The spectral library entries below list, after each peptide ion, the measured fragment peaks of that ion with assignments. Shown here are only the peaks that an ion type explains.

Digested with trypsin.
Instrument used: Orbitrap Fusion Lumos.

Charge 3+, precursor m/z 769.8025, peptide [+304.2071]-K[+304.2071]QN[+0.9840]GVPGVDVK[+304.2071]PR
490.804 ... 100 b3++ / 1327.800 ... 90 y10 / 1171.709 ... 87 y8 / 803.543 ... 79 y4 / 568.849 ... 54 b5++ / 980.599 ... 48 b3 /
586.358 ... 43 y8++ / 664.403 ... 37 y10++ / 402.275 ... 33 y4++ / 519.316 ... 31 b4++ / 764.131 ... 21 precursor-NH3+++ / 272.171 ... 18 y2 /
753.436 ... 15 b9++ isotope / 752.936 ... 12 b9++ / 1136.694 ... 11 b5 / 737.519 ... 11 b1 / 865.574 ... 11 b2 / 918.568 ... 10 y5 /
1442.823 ... 10 y11
Confidence: 99%

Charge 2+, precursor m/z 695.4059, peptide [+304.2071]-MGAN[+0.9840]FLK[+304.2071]
679.340 ... 100 b4 / 711.472 ... 100 y3 / 451.320 ... 57 y1 / 436.255 ... 35 b1 / 826.500 ... 33 y4 / 826.407 ... 32 b5 /
305.214 ... 28 cleaved tag / 564.403 ... 28 y2 / 954.557 ... 28 y6 / 564.314 ... 25 b3 / 939.492 ... 19 b6 / 493.275 ... 17 b2 /
536.319 ... 12 a3 / 408.259 ... 11 a1
Confidence: 99%